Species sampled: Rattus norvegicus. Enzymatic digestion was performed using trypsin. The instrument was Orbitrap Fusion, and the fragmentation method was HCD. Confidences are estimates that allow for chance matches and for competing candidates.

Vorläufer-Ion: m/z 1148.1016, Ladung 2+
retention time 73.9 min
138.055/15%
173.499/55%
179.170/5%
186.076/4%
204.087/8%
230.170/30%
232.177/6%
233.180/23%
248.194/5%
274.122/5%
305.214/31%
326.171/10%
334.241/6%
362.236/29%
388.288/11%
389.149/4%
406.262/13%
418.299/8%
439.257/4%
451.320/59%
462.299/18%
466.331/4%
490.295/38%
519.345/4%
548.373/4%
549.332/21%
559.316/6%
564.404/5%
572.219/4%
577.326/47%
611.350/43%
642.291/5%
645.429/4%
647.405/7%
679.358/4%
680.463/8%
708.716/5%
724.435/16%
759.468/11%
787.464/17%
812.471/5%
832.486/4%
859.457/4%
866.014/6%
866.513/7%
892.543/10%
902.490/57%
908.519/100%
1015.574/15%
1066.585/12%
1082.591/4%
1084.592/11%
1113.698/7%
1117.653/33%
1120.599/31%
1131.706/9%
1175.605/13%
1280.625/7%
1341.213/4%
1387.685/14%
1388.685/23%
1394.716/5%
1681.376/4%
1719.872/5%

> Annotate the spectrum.
274.122 = internal LC(cam), 305.214 = whole tag, 326.171 = internal PLD, 334.241 = a1, 362.236 = b1, 389.149 = internal DLC(cam), 439.257 = internal PLDL, 451.320 = y1, 462.299 = a2, 490.295 = b2, 549.332 = a3, 559.316 = b3-H2O, 577.326 = b3, 611.350 = y2, 724.435 = y3, 759.468 = a5, 787.464 = b5, 902.490 = b6, 908.519 = y5, 1015.574 = b7, 1120.599 = y7, 1175.605 = b8, 1280.625 = y8, 1387.685 = b10, 1388.685 = b10+i

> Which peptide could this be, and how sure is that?
(tmtpro)-GQSPLDLC(cam)PDPSLC(cam)K(tmtpro) (0.99)

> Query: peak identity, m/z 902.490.
m/z: 902.490 | Ion: b6 | Description: the first 6 residues (GQSPLD), charge 1+

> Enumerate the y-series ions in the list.
y1, y2, y3, y5, y7 and y8.